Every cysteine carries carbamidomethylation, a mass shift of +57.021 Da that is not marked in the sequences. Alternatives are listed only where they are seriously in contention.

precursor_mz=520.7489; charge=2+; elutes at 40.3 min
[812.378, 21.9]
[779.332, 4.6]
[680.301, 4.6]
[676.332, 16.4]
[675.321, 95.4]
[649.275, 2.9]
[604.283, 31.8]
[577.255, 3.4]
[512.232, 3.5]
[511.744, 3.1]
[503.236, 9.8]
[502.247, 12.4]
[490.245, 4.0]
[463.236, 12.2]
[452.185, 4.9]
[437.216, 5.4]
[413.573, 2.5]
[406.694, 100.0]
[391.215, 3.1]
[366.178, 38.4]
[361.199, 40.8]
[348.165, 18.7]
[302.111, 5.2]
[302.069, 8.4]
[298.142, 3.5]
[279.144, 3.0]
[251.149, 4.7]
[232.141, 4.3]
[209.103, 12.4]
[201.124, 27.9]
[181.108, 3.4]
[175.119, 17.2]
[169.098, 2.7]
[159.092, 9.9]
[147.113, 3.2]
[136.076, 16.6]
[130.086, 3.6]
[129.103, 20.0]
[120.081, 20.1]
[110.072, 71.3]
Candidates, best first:
1. DLHANEWR [99%]
Mods: none | Chemical formula: C45H65N15O14 | Monoisotopic mass: 1039.4835 Da | Precursor error: -0.3 ppm | Share of listed intensity explained: 78% | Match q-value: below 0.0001 | Precursor neutral mass: 1039.483 Da | Order not fixed by the main ion series: none
Explained peaks:
110.072  imm. H
159.092  imm. W
175.119  y1
181.108  int HA-CO
201.124  a2
209.103  int HA
251.149  int LH
348.165  b3-H2O
361.199  y2
366.178  b3
406.694  y6 2+
437.216  b4
463.236  y7 2+
490.245  y3
511.744  precursor-H2O 2+
512.232  precursor-NH3 2+
604.283  y4
675.321  y5
680.301  b6
812.378  y6

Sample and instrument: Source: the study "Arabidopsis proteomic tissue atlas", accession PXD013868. The sample analysed here came from Arabidopsis thaliana. Sample details: strain: Columbia-0; genotype: wild type. The peptides result from digestion with trypsin. MS/MS on Q Exactive HF, fragmentation by HCD.